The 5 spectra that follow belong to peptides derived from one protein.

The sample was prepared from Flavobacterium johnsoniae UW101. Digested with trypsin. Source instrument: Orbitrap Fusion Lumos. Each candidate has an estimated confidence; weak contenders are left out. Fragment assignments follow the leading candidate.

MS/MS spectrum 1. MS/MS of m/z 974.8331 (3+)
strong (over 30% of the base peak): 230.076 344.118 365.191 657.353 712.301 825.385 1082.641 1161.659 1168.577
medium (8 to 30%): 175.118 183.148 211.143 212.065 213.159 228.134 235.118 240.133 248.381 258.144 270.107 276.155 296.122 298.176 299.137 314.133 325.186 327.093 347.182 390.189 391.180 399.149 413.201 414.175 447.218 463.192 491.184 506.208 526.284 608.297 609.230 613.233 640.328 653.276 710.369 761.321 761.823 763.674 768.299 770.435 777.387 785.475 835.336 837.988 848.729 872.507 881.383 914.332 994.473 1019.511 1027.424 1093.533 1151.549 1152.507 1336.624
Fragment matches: y2 at 276.155, y3 at 391.180, y4 at 506.208, y5 at 653.276, y6 at 768.299, y7 at 881.383, y8 at 994.473, y9 at 1093.533, y12^2 at 710.369, b2 at 228.134, b3 at 365.191, b7 at 777.387, b9 at 1019.511, y2-H2O at 258.144, b3-H2O at 347.182, int PSE-H2O at 296.122, int PSE at 314.133, int PSEV at 413.201, int PSEVL at 526.284
Proposed sequence: INHPSEVLELDQKLNVVILDFDDEK, firm

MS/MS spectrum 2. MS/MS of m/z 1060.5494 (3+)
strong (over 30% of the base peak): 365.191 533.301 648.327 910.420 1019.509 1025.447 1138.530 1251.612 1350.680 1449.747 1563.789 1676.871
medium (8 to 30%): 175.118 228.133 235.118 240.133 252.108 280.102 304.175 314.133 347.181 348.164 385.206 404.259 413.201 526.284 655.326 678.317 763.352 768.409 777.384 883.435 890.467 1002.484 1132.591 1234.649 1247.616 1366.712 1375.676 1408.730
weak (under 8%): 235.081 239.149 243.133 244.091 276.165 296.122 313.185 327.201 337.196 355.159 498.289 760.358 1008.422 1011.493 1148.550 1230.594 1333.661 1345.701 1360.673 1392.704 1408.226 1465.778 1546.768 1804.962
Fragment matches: y1 at 175.118, y2 at 276.165, y3 at 404.259, y4 at 533.301, y5 at 648.327, y6 at 763.352, y7 at 910.420, y8 at 1025.447, y9 at 1138.530, y10 at 1251.612, y11 at 1350.680, y12 at 1449.747, y13 at 1563.789, y14 at 1676.871, y15 at 1804.962, y24^2 at 1408.226, b2 at 228.133, b3 at 365.191, b6 at 678.317, b7 at 777.384, b8 at 890.467, b9 at 1019.509, b10 at 1132.591, b11 at 1247.616, b12 at 1375.676, y8-NH3 at 1008.422, y11-NH3 at 1333.661, y13-NH3 at 1546.768, b3-H2O at 347.181, b3-NH3 at 348.164, b7-NH3 at 760.358, b9-NH3 at 1002.484, b11-NH3 at 1230.594, a3 at 337.196, int HP at 235.118, int LE at 243.133, int DQ at 244.091, int NH at 252.108, int PSE-H2O at 296.122, int NVV at 313.185, int PSE at 314.133, int LNV at 327.201, int PSEV at 413.201, int PSEVL at 526.284, int PSEVLE at 655.326, y24^2 M+1 at 1408.730
Proposed sequence: INHPSEVLELDQKLNVVILDFDDEKTR, firm

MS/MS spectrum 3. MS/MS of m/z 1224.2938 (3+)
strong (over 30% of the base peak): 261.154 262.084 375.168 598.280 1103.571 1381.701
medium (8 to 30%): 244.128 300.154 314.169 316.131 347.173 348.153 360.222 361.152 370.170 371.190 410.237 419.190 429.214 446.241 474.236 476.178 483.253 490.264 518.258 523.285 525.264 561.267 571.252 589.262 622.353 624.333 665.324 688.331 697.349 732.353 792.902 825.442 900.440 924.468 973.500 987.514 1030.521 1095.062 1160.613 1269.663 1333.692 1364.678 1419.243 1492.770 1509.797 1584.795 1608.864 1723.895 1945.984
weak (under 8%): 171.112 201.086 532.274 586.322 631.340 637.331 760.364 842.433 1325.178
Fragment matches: y2 at 261.154, y3 at 360.222, y4 at 523.285, y5 at 622.353, y7 at 900.440, y11 at 1381.701, y12 at 1509.797, y13 at 1608.864, y14 at 1723.895, y19^2 at 1103.571, y23^2 at 1333.692, b3 at 262.084, b4 at 375.168, b5 at 474.236, b6 at 589.262, b7 at 688.331, y2-NH3 at 244.128, y11-NH3 at 1364.678, y12-NH3 at 1492.770, y19-NH3^2 at 1095.062, y23-NH3^2 at 1325.178, b5-CH4SO at 410.237, b6-CH4SO at 525.264, b6-H2O at 571.252, b7-CH4SO at 624.333, a4 at 347.173, a5 at 446.241, a6 at 561.267, int GI at 171.112, int EA at 201.086, int GIE at 300.154, int VDV at 314.169, int EAF at 348.153, int PGSQ at 370.170, int GIEA at 371.190, int DVFG at 419.190, int PGSQI at 483.253, int PGSQID at 598.280
Proposed sequence: GGM[+15.9949]IVDVFGIEAFLPGSQIDVKPIRDYDVYVNK, firm

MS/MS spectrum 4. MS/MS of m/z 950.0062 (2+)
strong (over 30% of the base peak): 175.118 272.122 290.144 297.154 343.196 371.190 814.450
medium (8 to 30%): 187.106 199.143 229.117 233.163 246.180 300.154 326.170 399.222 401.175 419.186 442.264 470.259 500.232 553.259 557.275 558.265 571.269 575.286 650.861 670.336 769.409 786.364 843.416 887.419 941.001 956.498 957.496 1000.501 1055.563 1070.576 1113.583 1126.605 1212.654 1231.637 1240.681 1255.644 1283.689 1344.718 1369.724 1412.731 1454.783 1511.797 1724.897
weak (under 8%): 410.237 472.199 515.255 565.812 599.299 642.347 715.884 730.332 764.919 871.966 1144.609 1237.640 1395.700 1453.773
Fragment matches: y1 at 175.118, y2 at 290.144, y3 at 419.186, y4 at 575.286, y9^2 at 565.812, y11^2 at 650.861, y13^2 at 764.919, y14^2 at 814.450, y15^2 at 871.966, b3 at 272.122, b4 at 371.190, b5 at 470.259, b6 at 599.299, b7 at 670.336, b8 at 769.409, b16 at 1724.897, y3-H2O at 401.175, y4-H2O at 557.275, y4-NH3 at 558.265, y6-NH3 at 786.364, y7-NH3 at 887.419, y8-NH3 at 1000.501, y9-NH3 at 1113.583, y10-NH3 at 1212.654, y11-NH3 at 1283.689, y11-NH3^2 at 642.347, y12-NH3 at 1412.731, y13-NH3 at 1511.797, a4 at 343.196, a5 at 442.264, parent-H2O^2 at 941.001, int VV at 199.143, int VE at 229.117, int VEA at 300.154, int VVEA at 399.222
Proposed sequence: VGDVVEAVILTLDREDR, firm

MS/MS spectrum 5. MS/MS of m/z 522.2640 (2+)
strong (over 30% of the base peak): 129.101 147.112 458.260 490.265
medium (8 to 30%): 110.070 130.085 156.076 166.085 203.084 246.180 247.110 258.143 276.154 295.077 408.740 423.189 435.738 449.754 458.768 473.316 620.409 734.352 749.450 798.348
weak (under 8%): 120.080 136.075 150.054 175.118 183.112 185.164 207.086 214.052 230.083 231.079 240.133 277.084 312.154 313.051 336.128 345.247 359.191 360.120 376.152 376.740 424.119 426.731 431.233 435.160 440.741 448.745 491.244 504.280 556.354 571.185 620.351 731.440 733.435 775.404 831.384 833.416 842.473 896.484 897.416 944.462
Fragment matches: y1 at 147.112, y2 at 246.180, y3 at 345.247, y5 at 620.409, y6 at 749.450, y7 at 896.484, y7^2 at 448.745, b2 at 295.077, b3 at 424.119, b4 at 571.185, b6 at 798.348, b7 at 897.416, y1-H2O at 129.101, y1-NH3 at 130.085, y6-H2O at 731.440, b2-CH4SO at 231.079, b3-CH4SO at 360.120, b6-CH4SO at 734.352, b7-CH4SO at 833.416, parent-CH4SO^2 at 490.265, int EFKV at 504.280, imm. F at 120.080
Proposed sequence: M[+15.9949]M[+15.9949]EFKVVK, firm

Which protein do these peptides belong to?
30S ribosomal protein S1 (rpsA, A5FG81).

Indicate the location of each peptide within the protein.
GGMIVDVFGIEAFLPGSQIDVKPIRDYDVYVNK (143-175), MMEFKVVK (176-183), INHPSEVLELDQKLNVVILDFDDEK (253-277), INHPSEVLELDQKLNVVILDFDDEKTR (253-279), VGDVVEAVILTLDREDR (349-365).

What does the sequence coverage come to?
85 of 591 residues, which is 14%.